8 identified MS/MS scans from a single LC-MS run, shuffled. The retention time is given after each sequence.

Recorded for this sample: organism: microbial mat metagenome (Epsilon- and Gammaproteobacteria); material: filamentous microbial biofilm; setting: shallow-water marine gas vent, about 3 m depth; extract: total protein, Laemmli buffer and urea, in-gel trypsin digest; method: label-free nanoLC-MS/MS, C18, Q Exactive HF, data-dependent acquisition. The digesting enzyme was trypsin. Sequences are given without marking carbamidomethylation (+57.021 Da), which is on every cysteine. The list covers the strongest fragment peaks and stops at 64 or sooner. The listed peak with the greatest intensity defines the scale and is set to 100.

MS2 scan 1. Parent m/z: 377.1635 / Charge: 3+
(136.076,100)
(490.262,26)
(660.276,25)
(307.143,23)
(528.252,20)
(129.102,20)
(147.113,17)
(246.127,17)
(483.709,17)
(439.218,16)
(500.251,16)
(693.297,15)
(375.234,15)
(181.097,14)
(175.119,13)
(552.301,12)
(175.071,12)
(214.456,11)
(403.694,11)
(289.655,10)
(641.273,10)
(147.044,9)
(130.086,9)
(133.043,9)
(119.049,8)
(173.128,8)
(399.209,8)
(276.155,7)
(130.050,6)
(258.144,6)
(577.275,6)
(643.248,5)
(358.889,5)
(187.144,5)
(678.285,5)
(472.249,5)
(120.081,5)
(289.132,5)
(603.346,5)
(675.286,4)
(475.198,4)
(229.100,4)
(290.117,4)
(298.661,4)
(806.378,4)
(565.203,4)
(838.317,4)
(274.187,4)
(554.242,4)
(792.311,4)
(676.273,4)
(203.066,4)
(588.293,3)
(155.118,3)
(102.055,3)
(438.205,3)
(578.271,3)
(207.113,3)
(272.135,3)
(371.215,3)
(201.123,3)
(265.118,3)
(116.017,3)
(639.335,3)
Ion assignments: 147.11 y(1) +K; 307.14 y(2) +C; 578.27 y(4) +RD; 693.30 y(5) +D; 806.38 y(6) +L; 403.69 y(6) 2+; 483.71 y(7) 2+ +C; 129.10 y(1)-H2O; 130.09 y(1)-NH3; 289.13 y(2)-H2O; 290.12 y(2)-NH3; 675.29 y(5)-H2O; 676.27 y(5)-NH3; 475.20 y(7)-NH3 2+; 133.04 immonium C(cam); 136.08 immonium Y
Putative peptide: YCLDRDCK [fairly high] / YCIDRDCK [very low]
The I/L forms fit the peaks equally well.
Elution time: 34.4 minutes

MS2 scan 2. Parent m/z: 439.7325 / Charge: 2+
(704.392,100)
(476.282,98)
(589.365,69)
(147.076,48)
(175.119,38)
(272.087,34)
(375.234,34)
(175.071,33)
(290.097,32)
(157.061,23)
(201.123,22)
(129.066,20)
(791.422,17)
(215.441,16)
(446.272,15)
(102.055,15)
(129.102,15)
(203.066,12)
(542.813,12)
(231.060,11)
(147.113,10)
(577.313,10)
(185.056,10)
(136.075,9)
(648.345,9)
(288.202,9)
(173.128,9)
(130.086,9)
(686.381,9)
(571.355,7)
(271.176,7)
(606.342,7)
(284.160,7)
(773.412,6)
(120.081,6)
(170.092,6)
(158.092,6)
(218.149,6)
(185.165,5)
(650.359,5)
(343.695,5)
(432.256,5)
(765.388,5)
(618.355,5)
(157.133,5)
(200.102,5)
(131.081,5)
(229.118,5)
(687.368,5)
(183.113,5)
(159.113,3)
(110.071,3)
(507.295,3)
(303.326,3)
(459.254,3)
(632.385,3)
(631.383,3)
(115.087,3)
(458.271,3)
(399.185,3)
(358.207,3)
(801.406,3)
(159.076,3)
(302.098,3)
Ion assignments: 175.12 y(1) +R; 288.20 y(2) +L; 375.23 y(3) +S; 476.28 y(4) +T; 589.37 y(5) +L; 704.39 y(6) +D; 791.42 y(7) +S; 175.07 b(2) +SS; 290.10 b(3) +D; 158.09 y(1)-NH3; 271.18 y(2)-NH3; 358.21 y(3)-NH3; 458.27 y(4)-H2O; 459.25 y(4)-NH3; 571.36 y(5)-H2O; 686.38 y(6)-H2O; 687.37 y(6)-NH3; 343.70 y(6)-H2O 2+; 773.41 y(7)-H2O; 157.06 b(2)-H2O; 272.09 b(3)-H2O; 147.08 a(2); 173.13 internal SL-CO; 183.11 internal SL-H2O; 185.06 internal SD-H2O; 201.12 internal SL; 203.07 internal SD; 229.12 internal DL
Putative peptide: SSDLTSLR [high]
Elution time: 50.7 minutes

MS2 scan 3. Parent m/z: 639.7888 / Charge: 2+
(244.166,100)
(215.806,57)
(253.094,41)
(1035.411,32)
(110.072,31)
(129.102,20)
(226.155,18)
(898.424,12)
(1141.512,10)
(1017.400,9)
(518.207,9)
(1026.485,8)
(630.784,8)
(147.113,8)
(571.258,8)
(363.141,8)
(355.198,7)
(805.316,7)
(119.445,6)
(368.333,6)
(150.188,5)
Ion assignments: 147.11 y(1) +K; 244.17 y(2) +P; 898.42 y(8); 1026.49 y(9) +Q; 1141.51 y(10) +D; 571.26 y(10) 2+; 253.09 b(2) +HD; 518.21 b(4) +QH; 805.32 b(7) +SEA; 1035.41 b(9) +TE; 129.10 y(1)-H2O; 226.16 y(2)-H2O; 355.20 y(3)-H2O; 363.14 b(3)-H2O; 1017.40 b(9)-H2O; 630.78 p-H2O 2+; 110.07 immonium H
Putative peptide: HDQHSEATEPK [high]
Elution time: 17.0 minutes

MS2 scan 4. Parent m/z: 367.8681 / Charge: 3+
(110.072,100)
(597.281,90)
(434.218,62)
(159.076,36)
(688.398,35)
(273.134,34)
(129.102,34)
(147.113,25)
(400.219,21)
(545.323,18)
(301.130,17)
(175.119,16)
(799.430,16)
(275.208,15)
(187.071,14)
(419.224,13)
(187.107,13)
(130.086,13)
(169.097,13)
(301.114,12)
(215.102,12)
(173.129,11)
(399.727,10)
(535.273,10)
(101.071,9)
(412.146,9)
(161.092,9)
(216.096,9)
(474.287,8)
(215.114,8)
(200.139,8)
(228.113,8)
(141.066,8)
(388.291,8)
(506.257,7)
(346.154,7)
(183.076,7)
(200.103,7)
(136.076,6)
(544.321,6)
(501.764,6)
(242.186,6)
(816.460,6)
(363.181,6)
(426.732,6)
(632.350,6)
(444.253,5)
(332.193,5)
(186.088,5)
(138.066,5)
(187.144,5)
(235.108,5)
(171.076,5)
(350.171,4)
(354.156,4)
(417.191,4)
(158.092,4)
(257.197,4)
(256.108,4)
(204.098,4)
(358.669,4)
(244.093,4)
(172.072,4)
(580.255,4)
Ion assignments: 147.11 y(1) +K; 275.21 y(2) +K; 388.29 y(3) +I; 688.40 y(6) +GNE; 816.46 y(7) +Q; 444.25 y(8) 2+ +A; 501.76 y(9) 2+ +D; 215.10 b(2) +VD; 129.10 y(1)-H2O; 130.09 y(1)-NH3; 257.20 y(2)-H2O; 799.43 y(7)-NH3; 399.73 y(7)-H2O 2+; 400.22 y(7)-NH3 2+; 187.11 a(2); 301.11 internal GNE; 101.07 immonium Q
Putative peptide: VDAQGNEIKK [high]
Elution time: 24.8 minutes

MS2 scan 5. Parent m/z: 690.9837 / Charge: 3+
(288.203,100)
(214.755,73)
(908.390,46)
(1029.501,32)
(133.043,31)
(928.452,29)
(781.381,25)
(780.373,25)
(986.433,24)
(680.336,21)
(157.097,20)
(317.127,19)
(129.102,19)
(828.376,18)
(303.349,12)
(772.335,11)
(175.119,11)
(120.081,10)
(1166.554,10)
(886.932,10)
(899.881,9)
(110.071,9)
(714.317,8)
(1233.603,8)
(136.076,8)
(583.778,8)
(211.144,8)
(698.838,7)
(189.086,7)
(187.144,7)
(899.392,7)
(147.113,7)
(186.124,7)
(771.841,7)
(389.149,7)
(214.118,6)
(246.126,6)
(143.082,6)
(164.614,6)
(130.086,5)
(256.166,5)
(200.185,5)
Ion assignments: 175.12 y(1) +R; 288.20 y(2) +L; 680.34 y(6); 781.38 y(7) +T; 928.45 y(8) +F; 1029.50 y(9) +T; 1166.55 y(10) +H; 583.78 y(10) 2+; 714.32 y(12) 2+ +TC; 771.84 y(13) 2+ +D; 828.38 y(14) 2+ +L; 908.39 y(15) 2+ +C; 986.43 y(17) 2+ +GV; 157.10 b(2) +VG; 256.17 b(3) +V; 899.39 y(15)-H2O 2+; 899.88 y(15)-NH3 2+; 129.10 a(2); 317.13 internal GVC; 389.15 internal CLD; 110.07 immonium H; 120.08 immonium F; 133.04 immonium C(cam); 136.08 immonium Y
Putative peptide: VGVCLDTCHTFTGGYDLR [high]
Elution time: 111.8 minutes

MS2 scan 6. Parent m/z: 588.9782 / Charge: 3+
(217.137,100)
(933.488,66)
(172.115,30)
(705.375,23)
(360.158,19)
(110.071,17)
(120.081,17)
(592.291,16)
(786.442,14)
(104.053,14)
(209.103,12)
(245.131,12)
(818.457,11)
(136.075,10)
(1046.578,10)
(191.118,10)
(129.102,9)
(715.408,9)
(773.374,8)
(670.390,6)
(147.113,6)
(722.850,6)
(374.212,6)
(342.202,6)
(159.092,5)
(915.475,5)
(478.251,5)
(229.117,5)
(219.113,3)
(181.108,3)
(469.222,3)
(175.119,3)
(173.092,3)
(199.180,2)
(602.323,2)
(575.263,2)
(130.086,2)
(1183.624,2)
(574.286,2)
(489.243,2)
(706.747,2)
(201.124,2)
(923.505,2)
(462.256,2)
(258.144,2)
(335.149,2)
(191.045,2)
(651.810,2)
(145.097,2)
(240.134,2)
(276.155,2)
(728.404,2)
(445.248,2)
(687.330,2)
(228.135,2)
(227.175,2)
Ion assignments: 175.12 y(1) +R; 374.21 y(3) +QA; 489.24 y(4) +D; 602.32 y(5) +I; 715.41 y(6) +L; 786.44 y(7) +A; 923.51 y(8) +H; 462.26 y(8) 2+; 1183.62 y(10) +PY; 209.10 b(2) +AH; 469.22 b(4) +M(+15.99)L; 181.11 a(2); 104.05 immonium M; 110.07 immonium H; 136.08 immonium Y
Putative peptide: AHM(+15.99)LLPYHALIDQAR [high]
Elution time: 96.2 minutes

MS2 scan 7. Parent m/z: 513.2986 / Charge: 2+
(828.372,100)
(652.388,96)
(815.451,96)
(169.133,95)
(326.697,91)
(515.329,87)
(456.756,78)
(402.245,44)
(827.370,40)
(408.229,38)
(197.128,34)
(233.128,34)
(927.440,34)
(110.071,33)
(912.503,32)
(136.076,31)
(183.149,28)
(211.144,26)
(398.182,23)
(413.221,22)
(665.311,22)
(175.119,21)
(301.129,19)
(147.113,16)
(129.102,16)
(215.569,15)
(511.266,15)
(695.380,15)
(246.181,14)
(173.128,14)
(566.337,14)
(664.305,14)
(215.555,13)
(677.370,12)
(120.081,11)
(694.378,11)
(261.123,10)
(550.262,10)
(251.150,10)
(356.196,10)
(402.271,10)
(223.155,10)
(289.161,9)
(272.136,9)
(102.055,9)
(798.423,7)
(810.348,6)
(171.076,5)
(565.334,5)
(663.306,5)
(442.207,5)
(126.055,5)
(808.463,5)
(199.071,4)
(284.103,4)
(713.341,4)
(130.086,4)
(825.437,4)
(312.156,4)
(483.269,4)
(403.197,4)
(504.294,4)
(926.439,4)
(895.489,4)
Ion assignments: 175.12 y(1) +R; 289.16 y(2) +N; 402.25 y(3) +I; 515.33 y(4) +I; 652.39 y(5) +H; 326.70 y(5) 2+; 815.45 y(6) +Y; 408.23 y(6) 2+; 912.50 y(7) +P; 456.76 y(7) 2+; 211.14 b(2) +LP; 511.27 b(4) +YH; 272.14 y(2)-NH3; 798.42 y(6)-NH3; 356.20 b(3)-H2O; 183.15 a(2); 483.27 a(4); 504.29 p-H2O 2+; 223.16 internal HI-CO; 233.13 internal PY-CO; 251.15 internal HI; 261.12 internal PY; 301.13 internal YH; 398.18 internal PYH; 110.07 immonium H; 136.08 immonium Y
Putative peptide: LPYHIINR [high]
Elution time: 62.6 minutes

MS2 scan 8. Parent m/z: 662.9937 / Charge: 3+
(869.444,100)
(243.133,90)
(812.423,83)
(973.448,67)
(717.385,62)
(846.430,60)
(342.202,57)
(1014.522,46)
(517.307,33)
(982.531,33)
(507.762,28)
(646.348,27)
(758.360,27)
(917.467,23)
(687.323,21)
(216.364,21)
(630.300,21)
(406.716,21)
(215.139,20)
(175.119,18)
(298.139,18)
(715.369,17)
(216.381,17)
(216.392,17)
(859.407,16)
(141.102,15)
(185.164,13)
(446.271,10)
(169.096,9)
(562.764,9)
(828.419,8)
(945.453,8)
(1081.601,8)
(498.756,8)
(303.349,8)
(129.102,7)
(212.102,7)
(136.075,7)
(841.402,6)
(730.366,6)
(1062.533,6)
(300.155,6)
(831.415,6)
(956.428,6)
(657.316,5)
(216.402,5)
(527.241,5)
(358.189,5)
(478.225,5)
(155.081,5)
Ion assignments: 175.12 y(1) +R; 446.27 y(4) +GTI; 517.31 y(5) +A; 646.35 y(6) +E; 717.39 y(7) +A; 846.43 y(8) +E; 917.47 y(9) +A; 1014.52 y(10) +P; 507.76 y(10) 2+; 630.30 b(5); 687.32 b(6) +G; 758.36 b(7) +A; 859.41 b(8) +T; 973.45 b(9) +N; 828.42 y(8)-H2O; 498.76 y(10)-H2O 2+; 841.40 b(8)-H2O; 956.43 b(9)-NH3; 478.23 b(9)-H2O 2+; 527.24 b(10)-NH3 2+; 562.76 b(11)-NH3 2+; 730.37 a(7); 831.42 a(8); 945.45 a(9); 657.32 p-NH3 3+; 141.10 internal PA-CO; 169.10 internal PA; 212.10 internal NP; 215.14 internal TI; 298.14 internal PAE
Putative peptide: NRDLMGATNPAEAEAGTIR [high]
Probably co-isolated: IEVLGPPPTSGTR/2 at m/z 662.37, with 243.13 b(2); 342.20 b(3); 715.37 y(7); 812.42 y(8); 869.44 y(9); 982.53 y(10); 1081.60 y(11)
Elution time: 77.0 minutes